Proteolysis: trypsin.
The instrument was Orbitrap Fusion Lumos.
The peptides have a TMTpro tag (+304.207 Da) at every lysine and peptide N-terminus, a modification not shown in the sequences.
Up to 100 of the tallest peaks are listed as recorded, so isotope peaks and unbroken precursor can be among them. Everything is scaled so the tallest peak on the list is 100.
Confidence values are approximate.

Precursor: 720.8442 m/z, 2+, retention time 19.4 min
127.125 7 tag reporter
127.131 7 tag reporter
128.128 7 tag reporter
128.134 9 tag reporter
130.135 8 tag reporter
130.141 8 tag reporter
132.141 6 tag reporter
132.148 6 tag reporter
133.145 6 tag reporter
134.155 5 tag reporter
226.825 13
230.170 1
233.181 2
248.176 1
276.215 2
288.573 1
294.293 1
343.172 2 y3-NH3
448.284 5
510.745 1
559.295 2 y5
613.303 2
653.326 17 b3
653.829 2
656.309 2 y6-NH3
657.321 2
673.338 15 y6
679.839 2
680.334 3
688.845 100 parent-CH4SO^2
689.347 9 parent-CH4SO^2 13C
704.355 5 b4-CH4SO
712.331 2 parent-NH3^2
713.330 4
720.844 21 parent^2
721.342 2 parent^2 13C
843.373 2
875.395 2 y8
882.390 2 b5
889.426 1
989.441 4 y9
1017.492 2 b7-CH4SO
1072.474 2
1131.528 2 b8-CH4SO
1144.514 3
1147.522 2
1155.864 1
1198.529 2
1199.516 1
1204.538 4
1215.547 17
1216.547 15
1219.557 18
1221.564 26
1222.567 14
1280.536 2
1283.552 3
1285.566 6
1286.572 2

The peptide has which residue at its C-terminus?
Arginine, written R.

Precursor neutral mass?
1439.674 Da, i.e. (m/z − 1.00728) × 2.

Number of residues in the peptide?
Peptide length = 10 residues.

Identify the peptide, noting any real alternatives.
M[Oxidation]NSDNAQNAR [99%]

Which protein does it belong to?
Methyl-accepting chemotaxis protein (trg, Q6MJZ4), residues 304 to 313.

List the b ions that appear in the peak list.
b3 and b5.

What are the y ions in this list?
y5, y6, y8 and y9.